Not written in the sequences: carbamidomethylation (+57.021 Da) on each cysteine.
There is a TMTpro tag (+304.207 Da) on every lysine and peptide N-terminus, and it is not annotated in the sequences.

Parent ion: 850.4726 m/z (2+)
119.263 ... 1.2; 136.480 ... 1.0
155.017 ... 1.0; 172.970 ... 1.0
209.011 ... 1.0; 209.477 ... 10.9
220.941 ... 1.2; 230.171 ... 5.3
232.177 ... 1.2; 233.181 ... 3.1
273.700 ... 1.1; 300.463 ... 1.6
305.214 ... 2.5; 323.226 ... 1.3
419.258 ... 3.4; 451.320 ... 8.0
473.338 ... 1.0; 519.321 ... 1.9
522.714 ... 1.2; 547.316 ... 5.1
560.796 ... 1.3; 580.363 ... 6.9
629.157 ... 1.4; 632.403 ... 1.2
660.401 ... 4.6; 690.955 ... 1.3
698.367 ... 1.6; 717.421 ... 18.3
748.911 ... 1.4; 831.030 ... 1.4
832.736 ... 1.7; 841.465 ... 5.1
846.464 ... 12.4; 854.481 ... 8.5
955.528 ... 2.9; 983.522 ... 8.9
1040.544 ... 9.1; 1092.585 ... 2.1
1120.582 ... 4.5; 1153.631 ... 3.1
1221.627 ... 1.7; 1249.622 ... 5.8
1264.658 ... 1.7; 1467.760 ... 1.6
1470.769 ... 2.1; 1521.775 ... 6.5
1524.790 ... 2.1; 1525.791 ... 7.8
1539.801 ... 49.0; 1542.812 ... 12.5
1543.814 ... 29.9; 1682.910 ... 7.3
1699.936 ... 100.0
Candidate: NQLGEHHEK
Assignment confidence: 99%
Modifications: only the fixed ones; Elemental formula: C61[13C]14H120N18[15N]4O22; Theoretical neutral mass: 1698.9299 Da; Precursor mass error: +0.5 ppm; Cleavages seen: 8 of 8; Taxon: Python bivittatus; Observed mass: 1698.931 Da
Peak annotations: tag ion at 305.214, b1 at 419.258, y1 at 451.320, a2 at 519.321, b2 at 547.316, b7++ at 560.796, y2 at 580.363, a3 at 632.403, b3 at 660.401, b4 at 717.421, precursor-H2O++ at 841.465, b5 at 846.464, y4 at 854.481, a6 at 955.528, b6 at 983.522, y6 at 1040.544, a7 at 1092.585, b7 at 1120.582, y7 at 1153.631, a8 at 1221.627, b8 at 1249.622, y8-NH3 at 1264.658, precursor at 1699.936

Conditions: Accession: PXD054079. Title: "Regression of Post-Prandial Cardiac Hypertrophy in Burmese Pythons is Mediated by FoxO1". The sample originates from Python bivittatus. Conditions of this sample: material: heart ventricle tissue; mixed: pooled feeding timepoints (TMT multiplex). Cleavage enzyme: trypsin. Mass spectrometer: Q Exactive HF-X. Fragment m/z values are singly charged equivalents where a charge could be assigned, and as recorded otherwise.